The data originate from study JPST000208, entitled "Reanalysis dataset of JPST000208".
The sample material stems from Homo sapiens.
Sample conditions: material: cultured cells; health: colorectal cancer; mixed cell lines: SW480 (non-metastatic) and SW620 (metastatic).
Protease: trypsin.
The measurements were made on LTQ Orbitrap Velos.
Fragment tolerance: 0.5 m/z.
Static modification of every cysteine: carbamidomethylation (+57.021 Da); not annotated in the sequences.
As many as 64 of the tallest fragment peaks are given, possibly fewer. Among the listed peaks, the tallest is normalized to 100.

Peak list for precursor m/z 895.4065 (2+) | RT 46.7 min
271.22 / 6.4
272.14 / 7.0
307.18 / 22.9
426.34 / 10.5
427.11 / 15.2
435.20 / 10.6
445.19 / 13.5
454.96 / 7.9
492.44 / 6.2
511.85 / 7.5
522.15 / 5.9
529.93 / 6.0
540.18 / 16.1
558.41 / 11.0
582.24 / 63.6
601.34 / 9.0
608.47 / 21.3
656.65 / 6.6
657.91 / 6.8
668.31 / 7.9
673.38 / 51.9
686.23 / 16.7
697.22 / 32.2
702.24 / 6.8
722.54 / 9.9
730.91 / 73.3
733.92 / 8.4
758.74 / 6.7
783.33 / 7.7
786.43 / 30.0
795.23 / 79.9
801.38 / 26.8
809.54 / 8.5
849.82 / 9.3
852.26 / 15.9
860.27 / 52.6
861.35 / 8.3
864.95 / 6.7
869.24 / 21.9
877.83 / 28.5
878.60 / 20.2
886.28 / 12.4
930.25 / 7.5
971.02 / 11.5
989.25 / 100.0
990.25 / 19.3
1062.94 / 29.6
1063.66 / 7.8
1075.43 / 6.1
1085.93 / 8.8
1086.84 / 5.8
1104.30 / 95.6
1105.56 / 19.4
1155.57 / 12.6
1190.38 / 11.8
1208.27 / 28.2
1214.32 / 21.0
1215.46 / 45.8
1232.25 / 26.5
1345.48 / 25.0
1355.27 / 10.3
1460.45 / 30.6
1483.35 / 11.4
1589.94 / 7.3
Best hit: SLEDLQDEYDFKCK
Assignment confidence: firm
Alternative assignments: none
Calculated monoisotopic mass: 1788.7876 Da; Precursor mass error: +6.0 ppm; Explained intensity: 71%; Bonds covered: 12 of 13; Order not shown by the fragments: C13-K14
Fragment matches:
307.18  y2
427.11  b4-H2O
435.20  y3
445.19  b4
540.18  b5-H2O
582.24  y4
668.31  b6-H2O
673.38  y10++
686.23  b6
697.22  y5
730.91  y11++
783.33  b7-H2O
786.43  y12-H2O++
795.23  y12++
801.38  b7
852.26  y13++
860.27  y6
861.35  y6 iso1
886.28  parent-H2O++
930.25  b8
989.25  y7
990.25  y7 iso1
1075.43  b9-H2O
1104.30  y8
1190.38  b10-H2O
1208.27  b10
1214.32  y9-H2O
1232.25  y9
1345.48  y10
1355.27  b11
1460.45  y11
1483.35  b12